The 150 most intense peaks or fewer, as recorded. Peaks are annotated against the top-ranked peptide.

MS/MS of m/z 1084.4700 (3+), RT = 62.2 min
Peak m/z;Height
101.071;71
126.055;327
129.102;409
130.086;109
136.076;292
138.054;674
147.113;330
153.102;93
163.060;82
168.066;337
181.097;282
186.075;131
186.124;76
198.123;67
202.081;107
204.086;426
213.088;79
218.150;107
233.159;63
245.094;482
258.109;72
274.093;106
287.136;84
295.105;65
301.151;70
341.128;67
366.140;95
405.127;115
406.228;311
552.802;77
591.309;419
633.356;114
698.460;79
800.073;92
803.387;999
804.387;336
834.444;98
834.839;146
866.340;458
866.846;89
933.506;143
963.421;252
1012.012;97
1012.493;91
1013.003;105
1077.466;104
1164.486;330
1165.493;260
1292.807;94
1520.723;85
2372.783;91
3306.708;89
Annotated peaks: y1 +K (147.113), y2 +A (218.150), y4 +ST (406.228), y6 +GQ (591.309), y8 +PD (803.387), y9 +C[Carbamidomethyl] (963.421), y10 +N (1077.466), y11 +S (1164.486), y15²⁺ (866.340), b5 (633.356), b7 +SN (834.444), b8 +V (933.506), b13 (1520.723), y1-H2O (129.102), y1-NH3 (130.086), int. SN (202.081), int. PD (213.088), int. PM[Oxidation] (245.094), int. QE (258.109), int. SNV (301.151), int. PM[Oxidation]C[Carbamidomethyl] (405.127), imm. Q (101.071), imm. Y (136.076), y8 iso1 (804.387), y15²⁺ iso1 (866.846), y11 iso1 (1165.493)
Sequence: KVYELSNVQEDSQPM[Oxidation]C[Carbamidomethyl]YSNC[Carbamidomethyl]PDGQSTAK
Certainty: good
Modified residues: oxidation on M15, carbamidomethylation on C16 and carbamidomethylation on C20
Matched intensity: 61%
Species: Homo sapiens
Precursor neutral mass: 3250.388 Da
Stretches of unproven order: K1-L5, S6-N7, Q9-Q13, P14-Y17, P21-D22, G23-Q24, S25-T26

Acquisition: The sample under study is from Homo sapiens. Experimental condition: material: primary fibroblasts; treatment: untreated control; extract: cytoplasmic fraction; method: LC-MS/MS data-dependent, Q Exactive, label-free. Peptides were produced with trypsin as the protease. Fragmentation by HCD.